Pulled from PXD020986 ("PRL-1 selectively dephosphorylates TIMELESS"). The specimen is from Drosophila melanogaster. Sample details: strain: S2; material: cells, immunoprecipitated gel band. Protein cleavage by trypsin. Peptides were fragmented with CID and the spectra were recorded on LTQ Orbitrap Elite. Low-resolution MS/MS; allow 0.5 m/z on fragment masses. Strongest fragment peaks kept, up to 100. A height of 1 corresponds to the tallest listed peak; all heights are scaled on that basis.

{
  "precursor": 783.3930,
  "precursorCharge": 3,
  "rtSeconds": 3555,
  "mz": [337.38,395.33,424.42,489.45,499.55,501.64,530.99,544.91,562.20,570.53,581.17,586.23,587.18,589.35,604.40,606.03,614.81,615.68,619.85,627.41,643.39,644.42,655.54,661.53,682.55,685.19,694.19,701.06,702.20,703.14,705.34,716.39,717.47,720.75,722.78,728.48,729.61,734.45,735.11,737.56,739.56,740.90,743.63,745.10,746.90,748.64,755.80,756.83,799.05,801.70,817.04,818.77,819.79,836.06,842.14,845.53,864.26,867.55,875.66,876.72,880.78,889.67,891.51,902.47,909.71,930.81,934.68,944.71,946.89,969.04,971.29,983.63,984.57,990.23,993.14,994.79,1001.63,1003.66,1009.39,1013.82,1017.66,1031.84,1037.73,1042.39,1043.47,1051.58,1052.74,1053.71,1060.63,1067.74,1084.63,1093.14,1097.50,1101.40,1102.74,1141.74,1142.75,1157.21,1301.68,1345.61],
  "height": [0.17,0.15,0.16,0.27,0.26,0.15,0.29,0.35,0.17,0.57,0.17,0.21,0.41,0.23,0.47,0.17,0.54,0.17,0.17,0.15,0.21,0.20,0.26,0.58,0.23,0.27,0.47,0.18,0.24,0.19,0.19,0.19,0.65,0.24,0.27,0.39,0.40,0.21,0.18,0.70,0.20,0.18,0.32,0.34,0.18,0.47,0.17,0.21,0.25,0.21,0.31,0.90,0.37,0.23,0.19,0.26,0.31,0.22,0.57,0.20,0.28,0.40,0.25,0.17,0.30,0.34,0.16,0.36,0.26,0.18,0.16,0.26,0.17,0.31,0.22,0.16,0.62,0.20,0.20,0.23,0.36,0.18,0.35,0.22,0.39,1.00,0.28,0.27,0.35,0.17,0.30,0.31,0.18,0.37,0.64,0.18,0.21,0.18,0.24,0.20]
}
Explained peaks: y4+ at 489.45, y5+ at 604.40, y7+ at 818.77, y8+ at 889.67, y9+ at 1003.66, y10+ at 1102.74, y17++ at 880.78, y18++ at 944.71, b5+ at 589.35, b7+ at 845.53, b8+ at 902.47, b9+ at 1001.63, b18++ at 930.81, b19++ at 994.79, b9-H2O+ at 983.63, b17-H2O++ at 864.26, b6+ or y6+ at 717.47, y7+ 13C at 819.79
Candidate sequences:
- (cam)-STSQQQQGVSSAVNATIDQLTK	60%
Measured neutral mass: 2347.157 Da